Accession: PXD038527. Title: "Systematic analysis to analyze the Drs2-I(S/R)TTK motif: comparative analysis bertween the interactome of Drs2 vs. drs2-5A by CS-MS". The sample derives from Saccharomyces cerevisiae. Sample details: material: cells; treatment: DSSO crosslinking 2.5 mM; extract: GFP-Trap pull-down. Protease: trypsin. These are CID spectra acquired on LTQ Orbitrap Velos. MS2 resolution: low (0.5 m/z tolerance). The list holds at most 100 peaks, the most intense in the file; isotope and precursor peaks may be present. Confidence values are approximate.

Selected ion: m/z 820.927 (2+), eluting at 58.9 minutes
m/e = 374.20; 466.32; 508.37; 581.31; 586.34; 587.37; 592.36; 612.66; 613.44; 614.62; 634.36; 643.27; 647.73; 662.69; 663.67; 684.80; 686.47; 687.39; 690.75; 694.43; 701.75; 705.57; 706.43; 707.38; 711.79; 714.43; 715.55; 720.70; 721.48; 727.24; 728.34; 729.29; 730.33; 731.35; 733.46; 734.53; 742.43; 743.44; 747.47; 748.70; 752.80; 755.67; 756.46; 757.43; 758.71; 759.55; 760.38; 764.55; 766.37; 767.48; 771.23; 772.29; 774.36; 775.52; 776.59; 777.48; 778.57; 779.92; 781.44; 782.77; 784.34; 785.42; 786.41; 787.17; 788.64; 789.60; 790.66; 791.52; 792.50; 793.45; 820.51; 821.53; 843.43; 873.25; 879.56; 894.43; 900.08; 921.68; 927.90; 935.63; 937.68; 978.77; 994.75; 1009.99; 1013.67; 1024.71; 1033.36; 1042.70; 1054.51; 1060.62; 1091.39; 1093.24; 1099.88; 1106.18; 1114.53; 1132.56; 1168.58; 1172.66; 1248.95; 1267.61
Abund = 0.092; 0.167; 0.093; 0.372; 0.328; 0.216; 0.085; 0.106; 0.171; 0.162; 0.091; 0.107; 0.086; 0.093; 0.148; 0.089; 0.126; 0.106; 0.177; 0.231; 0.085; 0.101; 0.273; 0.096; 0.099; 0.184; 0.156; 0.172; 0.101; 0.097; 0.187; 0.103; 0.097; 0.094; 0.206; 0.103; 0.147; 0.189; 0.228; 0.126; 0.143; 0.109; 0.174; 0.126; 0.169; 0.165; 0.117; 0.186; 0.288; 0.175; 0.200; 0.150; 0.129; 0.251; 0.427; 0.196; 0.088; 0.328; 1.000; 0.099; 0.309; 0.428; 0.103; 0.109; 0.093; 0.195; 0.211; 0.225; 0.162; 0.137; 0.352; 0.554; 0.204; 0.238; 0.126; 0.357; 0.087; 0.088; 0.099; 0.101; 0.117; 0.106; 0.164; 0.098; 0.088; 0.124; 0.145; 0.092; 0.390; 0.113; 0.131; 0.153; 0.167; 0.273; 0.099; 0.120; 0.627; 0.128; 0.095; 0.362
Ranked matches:
1) FLIVNC(+57.02)ISIDQYR, 0.99
Modifications: carbamidomethylation on C6 | Chemical formula: C74H117N19O21S | Theoretical neutral mass: 1639.8392 Da | Matched intensity: 24% | Backbone bonds with an ion: 8 of 12 | From protein: Trafficking protein particle complex II-specific subunit 130 (TRS130, Q03660) | Measured neutral mass: 1639.839 Da | Stretches of unproven order: F1-I3, Q11-R13
Peak labels:
| m/z | ion |
|---|---|
| 466.32 | y3 |
| 581.31 | y4 |
| 694.43 | y5 |
| 781.44 | y6 |
| 894.43 | y7 |
| 1054.51 | y8 |
| 1168.58 | y9 |
| 1267.61 | y10 |
| 374.20 | b3 |
| 587.37 | b5 |
| 1060.62 | b9 |
| 843.43 | b7-NH3 |
| 747.47 | b6 or y12++ |